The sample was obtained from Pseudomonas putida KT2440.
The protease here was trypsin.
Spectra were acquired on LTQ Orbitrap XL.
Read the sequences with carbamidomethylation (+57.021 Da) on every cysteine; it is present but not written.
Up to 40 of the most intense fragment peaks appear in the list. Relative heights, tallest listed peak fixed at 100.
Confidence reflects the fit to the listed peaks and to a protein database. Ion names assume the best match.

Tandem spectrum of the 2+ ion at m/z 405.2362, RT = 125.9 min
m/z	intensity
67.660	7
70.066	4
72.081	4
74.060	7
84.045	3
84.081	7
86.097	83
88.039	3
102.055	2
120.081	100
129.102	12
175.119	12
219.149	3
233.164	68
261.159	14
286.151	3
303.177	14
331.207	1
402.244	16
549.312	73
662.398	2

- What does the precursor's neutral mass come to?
  Taking the proton mass 1.00728 off the m/z and then multiplying by 2 gives 808.458 Da.

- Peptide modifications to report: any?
  None.

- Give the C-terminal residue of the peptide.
  R (arginine).

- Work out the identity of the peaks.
  175.12 = y1 +R, 303.18 = y3 +GA, 402.24 = y4 +V, 549.31 = y5 +F, 662.40 = y6 +I, 261.16 = b2 +FI, 286.15 = y3-NH3, 233.16 = a2, 72.08 = imm. V, 86.10 = imm. L/I, 120.08 = imm. F

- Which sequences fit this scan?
  FIFVGAR
ID confidence: firm
Competing matches: none

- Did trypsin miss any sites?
  Zero missed sites.

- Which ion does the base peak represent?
  m/z 120.081 = imm. F; the immonium ion of phenylalanine.